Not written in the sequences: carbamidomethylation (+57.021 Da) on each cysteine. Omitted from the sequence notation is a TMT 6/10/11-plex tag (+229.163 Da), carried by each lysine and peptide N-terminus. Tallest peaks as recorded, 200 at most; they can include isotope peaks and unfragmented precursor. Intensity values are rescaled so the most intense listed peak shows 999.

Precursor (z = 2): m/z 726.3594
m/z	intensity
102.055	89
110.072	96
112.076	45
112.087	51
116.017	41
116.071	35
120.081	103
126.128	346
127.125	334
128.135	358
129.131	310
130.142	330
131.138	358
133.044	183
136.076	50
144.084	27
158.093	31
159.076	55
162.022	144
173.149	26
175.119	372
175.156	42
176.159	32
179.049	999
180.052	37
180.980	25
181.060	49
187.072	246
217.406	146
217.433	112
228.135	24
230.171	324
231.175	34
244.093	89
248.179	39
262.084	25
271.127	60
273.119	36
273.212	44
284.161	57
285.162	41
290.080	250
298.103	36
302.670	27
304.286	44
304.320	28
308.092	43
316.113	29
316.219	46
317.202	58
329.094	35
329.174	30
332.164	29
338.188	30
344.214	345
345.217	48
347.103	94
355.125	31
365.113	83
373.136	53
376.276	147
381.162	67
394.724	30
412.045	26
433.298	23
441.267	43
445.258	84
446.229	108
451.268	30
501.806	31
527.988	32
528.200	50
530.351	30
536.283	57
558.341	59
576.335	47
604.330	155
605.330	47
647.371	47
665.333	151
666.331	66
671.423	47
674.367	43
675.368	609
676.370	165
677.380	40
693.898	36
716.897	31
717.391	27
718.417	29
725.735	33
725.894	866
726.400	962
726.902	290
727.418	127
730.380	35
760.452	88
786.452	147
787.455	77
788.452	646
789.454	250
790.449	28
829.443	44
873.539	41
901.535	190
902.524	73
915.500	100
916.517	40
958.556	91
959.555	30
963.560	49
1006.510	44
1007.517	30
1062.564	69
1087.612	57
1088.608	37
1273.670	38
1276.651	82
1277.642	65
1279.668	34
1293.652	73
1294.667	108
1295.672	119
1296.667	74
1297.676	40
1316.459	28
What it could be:
1. NPYALLGEGEC: confident
Modified residues: only the fixed ones
Molecular formula: C60[13C]4H99N14[15N]O21S
Monoisotopic mass: 1450.6965 Da
Precursor mass error: +5.3 ppm
Bond coverage: 10 of 10
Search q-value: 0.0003
Source protein: Guanine nucleotide-binding protein-like 1 (Gnl1, Q6MG06)
Organism: Rattus norvegicus
Interpreted peaks:
- 102.055: imm. E
- 126.128: reporter ion
- 127.125: reporter ion
- 128.135: reporter ion
- 129.131: reporter ion
- 130.142: reporter ion
- 131.138: reporter ion
- 133.044: imm. C(cam)
- 136.076: imm. Y
- 159.076: int. GE-CO
- 179.049: y(1)
- 180.052: y(1) isotope
- 187.072: int. GE
- 230.171: intact tag
- 231.175: intact tag isotope
- 244.093: int. GEG
- 290.080: y(2)-H2O
- 298.103: int. EGE-H2O
- 308.092: y(2)
- 316.113: int. EGE
- 316.219: a(1)
- 332.164: int. PYA
- 344.214: b(1)
- 345.217: b(1) isotope
- 347.103: y(3)-H2O
- 365.113: y(3)
- 373.136: int. GEGE
- 441.267: b(2)
- 576.335: a(3)
- 604.330: b(3)
- 605.330: b(3) isotope
- 647.371: a(4)
- 675.368: b(4)
- 676.370: b(4) isotope
- 760.452: a(5)
- 788.452: b(5)
- 789.454: b(5) isotope
- 873.539: a(6)
- 901.535: b(6)
- 958.556: b(7)
- 959.555: b(7) isotope
- 1273.670: b(10)
Probable co-eluting peptide: SQLIDEFVDR [z=2] - y(1) 175.119, b(2) 445.258, y(4) 536.283, b(5) 786.452, b(6) 915.500, b(7) 1062.564

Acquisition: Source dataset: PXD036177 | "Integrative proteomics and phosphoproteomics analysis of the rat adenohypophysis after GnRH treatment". organism=Rattus norvegicus. Recorded for this sample: material: adenohypophysis; multiplexed conditions: negative control and GnRH (gonadorelin) treated. Enzyme used for proteolysis: trypsin. Tandem mass spectra were obtained on Q Exactive HF by means of HCD fragmentation.